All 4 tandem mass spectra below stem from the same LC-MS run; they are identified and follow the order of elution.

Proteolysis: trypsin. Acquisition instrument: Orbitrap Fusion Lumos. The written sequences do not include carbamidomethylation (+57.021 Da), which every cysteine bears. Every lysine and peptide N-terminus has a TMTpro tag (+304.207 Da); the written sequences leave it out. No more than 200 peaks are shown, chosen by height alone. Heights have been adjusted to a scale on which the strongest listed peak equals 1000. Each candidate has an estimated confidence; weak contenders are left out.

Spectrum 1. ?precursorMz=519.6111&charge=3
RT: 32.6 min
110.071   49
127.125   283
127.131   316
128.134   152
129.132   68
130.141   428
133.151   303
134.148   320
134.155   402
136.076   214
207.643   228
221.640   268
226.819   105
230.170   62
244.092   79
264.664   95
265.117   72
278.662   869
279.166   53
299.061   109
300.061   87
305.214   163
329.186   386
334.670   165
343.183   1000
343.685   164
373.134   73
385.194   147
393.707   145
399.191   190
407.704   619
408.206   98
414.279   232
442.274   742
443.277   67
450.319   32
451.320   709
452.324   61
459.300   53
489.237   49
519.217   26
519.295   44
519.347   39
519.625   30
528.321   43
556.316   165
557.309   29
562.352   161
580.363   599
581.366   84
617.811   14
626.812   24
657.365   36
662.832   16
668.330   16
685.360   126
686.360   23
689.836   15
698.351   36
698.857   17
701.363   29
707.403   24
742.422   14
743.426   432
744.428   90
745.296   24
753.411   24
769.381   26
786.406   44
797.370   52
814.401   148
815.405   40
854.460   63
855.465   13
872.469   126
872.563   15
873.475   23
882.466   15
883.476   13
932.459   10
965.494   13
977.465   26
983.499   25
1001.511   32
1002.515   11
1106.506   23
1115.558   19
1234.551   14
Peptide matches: {"HNEEYEK": "very high, 99%"}
Share of listed intensity explained: 84%; Order not fixed by the main ion series: none
Fragment assignments: 343.183: b3++; 278.662: b2++; 442.274: b1; 451.320: y1; 407.704: b4++; 580.363: y2; 743.426: y3; 130.141: reporter; 134.155: reporter; 134.148: reporter; 127.131: reporter; 133.151: reporter; 127.125: reporter; 221.640: b1++; 414.279: a1; 136.076: immonium Y; 399.191: b4-NH3++; 556.316: b2; 334.670: b3-NH3++; 343.685: b3++ isotope; 305.214: whole tag; 562.352: y2-H2O; 128.134: reporter; 814.401: b4; 685.360: b3; 872.469: y4; 408.206: b4++ isotope; 744.428: y3 isotope; 581.366: y2 isotope; 244.092: internal NE; 373.134: internal NEE; 129.132: reporter; 443.277: b1 isotope; 854.460: y4-H2O; 452.324: y1 isotope; 279.166: b2++ isotope; 797.370: b4-NH3; 110.071: immonium H; 489.237: b5++; 786.406: a4; 528.321: a2; 815.405: b4 isotope; 657.365: a3; 1001.511: y5; 977.465: b5; 983.499: y5-H2O; 873.475: y4 isotope; 1106.506: b6; 686.360: b3 isotope; 1115.558: y6; 668.330: b3-NH3; 855.465: y4-H2O isotope; 1002.515: y5 isotope

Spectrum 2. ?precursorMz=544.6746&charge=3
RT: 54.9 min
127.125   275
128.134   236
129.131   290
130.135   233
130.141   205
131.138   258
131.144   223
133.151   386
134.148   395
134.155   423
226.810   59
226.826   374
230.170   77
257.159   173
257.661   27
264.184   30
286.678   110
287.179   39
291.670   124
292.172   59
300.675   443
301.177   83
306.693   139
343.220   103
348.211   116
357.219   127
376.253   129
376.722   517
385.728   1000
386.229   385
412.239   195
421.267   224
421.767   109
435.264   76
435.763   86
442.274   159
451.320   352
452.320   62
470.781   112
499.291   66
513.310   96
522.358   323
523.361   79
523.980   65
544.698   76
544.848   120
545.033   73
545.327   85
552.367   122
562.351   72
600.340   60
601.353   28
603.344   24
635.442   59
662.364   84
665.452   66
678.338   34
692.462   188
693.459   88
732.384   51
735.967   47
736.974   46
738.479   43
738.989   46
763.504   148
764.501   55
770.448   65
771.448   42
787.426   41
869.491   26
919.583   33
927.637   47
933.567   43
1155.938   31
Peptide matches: {"AHSLGVAGIAK": "very high, 99%"}
Share of listed intensity explained: 73%; Order not fixed by the main ion series: none
Fragment assignments: 385.728: b5++; 376.722: b5-H2O++; 300.675: b3++; 134.155: reporter; 134.148: reporter; 133.151: reporter; 386.229: b5++ isotope; 451.320: y1; 522.358: y2; 129.131: reporter; 127.125: reporter; 131.138: reporter; 128.134: reporter; 130.135: reporter; 131.144: reporter; 130.141: reporter; 692.462: y4; 257.159: b2++; 763.504: y5; 376.253: b1; 357.219: b4++; 291.670: b3-H2O++; 348.211: b4-H2O++; 470.781: b7++; 513.310: b2; 693.459: y4 isotope; 301.177: b3++ isotope; 523.361: y2 isotope; 435.264: b6++; 499.291: b8++; 770.448: b5; 452.320: y1 isotope; 600.340: b3; 635.442: y3; 292.172: b3-H2O++ isotope; 764.501: y5 isotope; 771.448: b5 isotope; 919.583: y7; 257.661: b2++ isotope

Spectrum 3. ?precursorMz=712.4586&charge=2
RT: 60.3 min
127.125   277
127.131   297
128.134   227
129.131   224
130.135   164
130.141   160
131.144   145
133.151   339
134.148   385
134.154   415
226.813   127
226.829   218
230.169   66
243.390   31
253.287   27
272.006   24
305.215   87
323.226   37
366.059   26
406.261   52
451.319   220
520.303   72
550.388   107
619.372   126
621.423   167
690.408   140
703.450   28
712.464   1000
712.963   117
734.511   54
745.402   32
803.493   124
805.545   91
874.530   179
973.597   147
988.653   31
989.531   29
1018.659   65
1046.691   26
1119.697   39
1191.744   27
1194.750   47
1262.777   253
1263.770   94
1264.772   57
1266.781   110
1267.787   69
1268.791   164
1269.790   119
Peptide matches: {"TGGVALAVK": "very high, 99%"}
Share of listed intensity explained: 61%; Order not fixed by the main ion series: none
Fragment assignments: 134.154: reporter; 134.148: reporter; 133.151: reporter; 127.131: reporter; 127.125: reporter; 128.134: reporter; 129.131: reporter; 451.319: y1; 874.530: b7; 621.423: y3; 130.135: reporter; 130.141: reporter; 973.597: b8; 131.144: reporter; 690.408: b5; 619.372: b4; 803.493: b6; 550.388: y2; 805.545: y5; 305.215: whole tag; 520.303: b3; 1018.659: y8; 734.511: y4; 406.261: b1; 703.450: parent-H2O++

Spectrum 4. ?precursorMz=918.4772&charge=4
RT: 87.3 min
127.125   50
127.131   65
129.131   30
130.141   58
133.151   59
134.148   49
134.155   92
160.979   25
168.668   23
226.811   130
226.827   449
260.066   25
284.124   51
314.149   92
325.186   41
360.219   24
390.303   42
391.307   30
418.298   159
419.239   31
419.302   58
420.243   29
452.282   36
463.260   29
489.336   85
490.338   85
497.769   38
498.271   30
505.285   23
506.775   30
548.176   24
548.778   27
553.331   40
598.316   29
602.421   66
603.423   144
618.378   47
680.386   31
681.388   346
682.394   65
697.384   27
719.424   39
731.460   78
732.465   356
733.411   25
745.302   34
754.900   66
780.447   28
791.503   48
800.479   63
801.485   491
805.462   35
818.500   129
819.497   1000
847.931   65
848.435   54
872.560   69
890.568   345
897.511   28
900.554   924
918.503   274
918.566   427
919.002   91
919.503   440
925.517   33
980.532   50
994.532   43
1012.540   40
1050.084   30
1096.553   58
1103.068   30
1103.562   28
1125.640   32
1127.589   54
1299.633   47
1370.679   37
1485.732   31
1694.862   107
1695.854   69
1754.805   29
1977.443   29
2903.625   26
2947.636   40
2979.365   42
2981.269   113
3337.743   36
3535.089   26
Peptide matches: {"FTQPFSLVNQPDAVGAPINAGDFAEQINHIR": "high, 90%"}
Share of listed intensity explained: 18%; Order not fixed by the main ion series: P4-F5, V8-Q10, P11-A16, P17-N19, G21-D22, A24-E25, Q26-R31
Fragment assignments: 681.388: b3; 1694.862: y15; 134.155: reporter; 1695.854: y15 isotope; 847.931: y15++; 127.131: reporter; 682.394: b3 isotope; 133.151: reporter; 130.141: reporter; 848.435: y15++ isotope; 1127.589: y9; 980.532: y8; 127.125: reporter; 134.148: reporter; 1299.633: y11; 994.532: b6-H2O; 1012.540: b6; 553.331: b2; 1370.679: y12; 452.282: b1; 925.517: b5; 1125.640: b7; 1103.068: y21++; 129.131: reporter; 780.447: y6; 1103.562: y21++ isotope; 897.511: a5